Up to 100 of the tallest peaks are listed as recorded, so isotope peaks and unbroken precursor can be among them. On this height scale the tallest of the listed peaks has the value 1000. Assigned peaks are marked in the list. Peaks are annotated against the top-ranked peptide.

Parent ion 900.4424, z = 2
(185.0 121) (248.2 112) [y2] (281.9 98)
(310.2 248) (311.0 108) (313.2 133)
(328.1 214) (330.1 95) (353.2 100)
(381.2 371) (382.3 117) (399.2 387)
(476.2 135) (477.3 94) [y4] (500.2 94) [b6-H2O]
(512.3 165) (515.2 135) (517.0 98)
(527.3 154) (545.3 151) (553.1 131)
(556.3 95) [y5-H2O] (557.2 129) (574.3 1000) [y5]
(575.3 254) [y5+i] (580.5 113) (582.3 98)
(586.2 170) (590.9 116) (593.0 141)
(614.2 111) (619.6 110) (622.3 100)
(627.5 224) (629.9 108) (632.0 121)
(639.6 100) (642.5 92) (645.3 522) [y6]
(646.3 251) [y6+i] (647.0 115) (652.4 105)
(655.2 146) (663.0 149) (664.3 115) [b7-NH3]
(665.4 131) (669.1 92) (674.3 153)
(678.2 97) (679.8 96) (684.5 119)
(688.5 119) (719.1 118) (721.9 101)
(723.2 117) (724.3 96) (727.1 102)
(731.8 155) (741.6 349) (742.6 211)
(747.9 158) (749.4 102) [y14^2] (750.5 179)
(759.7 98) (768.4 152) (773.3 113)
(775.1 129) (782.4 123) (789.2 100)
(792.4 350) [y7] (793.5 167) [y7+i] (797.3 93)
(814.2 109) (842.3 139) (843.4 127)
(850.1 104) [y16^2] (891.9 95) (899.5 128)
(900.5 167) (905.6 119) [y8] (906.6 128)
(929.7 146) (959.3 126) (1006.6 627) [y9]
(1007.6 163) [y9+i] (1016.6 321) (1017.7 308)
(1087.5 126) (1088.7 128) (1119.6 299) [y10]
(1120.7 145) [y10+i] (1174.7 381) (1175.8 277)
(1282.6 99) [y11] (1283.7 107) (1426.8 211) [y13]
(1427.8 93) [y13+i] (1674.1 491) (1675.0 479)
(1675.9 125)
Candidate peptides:
1. TSNAGSYITLFAPNDTK (high)
Modified residues: none
Formula: C79H122N20O28
Calculated mass: 1798.8737 Da
Explained intensity: 29%
Protein's organism: Ruminiclostridium cellulolyticum
Termini: one end was not made by the enzyme
Order not shown by the fragments: S2-N3, G5-S6, N14-D15, T16-K17

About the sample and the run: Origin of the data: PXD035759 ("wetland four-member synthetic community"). Sample details: organism: Ruminiclostridium cellulolyticum + Desulfovibrio vulgaris + Methanospirillum hungatei + Methanosaeta concilii; strain: H10 + Hildenborough + JF-1 + GP6; material: cells (quad-culture cell pellet); medium: modified VM medium with 10 g/L cellulose. Protease for the digest: trypsin. Measured on LTQ Orbitrap Elite (HCD). Fragment tolerance: 0.5 m/z.